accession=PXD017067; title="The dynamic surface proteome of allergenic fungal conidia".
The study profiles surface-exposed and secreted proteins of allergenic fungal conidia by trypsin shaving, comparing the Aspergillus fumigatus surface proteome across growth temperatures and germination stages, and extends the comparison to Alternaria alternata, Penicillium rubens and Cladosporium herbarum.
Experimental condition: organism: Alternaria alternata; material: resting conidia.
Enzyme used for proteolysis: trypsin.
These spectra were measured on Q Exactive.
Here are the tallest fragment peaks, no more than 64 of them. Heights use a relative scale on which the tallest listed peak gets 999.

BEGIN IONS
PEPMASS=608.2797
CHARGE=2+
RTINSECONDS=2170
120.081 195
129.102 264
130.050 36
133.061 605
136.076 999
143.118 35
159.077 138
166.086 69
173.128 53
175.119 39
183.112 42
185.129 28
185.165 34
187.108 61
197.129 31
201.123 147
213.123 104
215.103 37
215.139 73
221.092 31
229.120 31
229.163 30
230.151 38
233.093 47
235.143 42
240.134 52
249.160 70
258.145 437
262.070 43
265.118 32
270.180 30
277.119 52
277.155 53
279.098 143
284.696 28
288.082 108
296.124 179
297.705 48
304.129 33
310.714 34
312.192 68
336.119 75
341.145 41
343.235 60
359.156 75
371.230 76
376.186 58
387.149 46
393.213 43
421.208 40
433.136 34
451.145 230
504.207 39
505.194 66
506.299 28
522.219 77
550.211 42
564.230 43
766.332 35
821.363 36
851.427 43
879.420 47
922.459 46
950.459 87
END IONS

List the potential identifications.
TGVIYGDDVYN (prob. 0.99)

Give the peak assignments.
133.061,y1
136.076,imm Y
159.077,b2
187.108,int DV-CO
215.103,int DV
221.092,int YG
230.151,a3
240.134,b3-H2O
249.160,int IY-CO
258.145,b3
270.180,int GVI
277.155,int IY
279.098,y2-NH3
288.082,int GDD
296.124,y2
336.119,int YGD
343.235,a4
371.230,b4
387.149,int GDDV
451.145,int YGDD
821.363,b8

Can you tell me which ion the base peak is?
m/z 136.076 is due to imm Y, that is, the immonium ion of tyrosine.

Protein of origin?
Fructose-bisphosphate aldolase (AA0117_g1477, A0A4Q4NSZ7, Alternaria alternata), residues 12 to 22; it is shared, with other genes numbering 1.

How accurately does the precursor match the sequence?
theoretical_mz=608.2800; error=-0.6 ppm.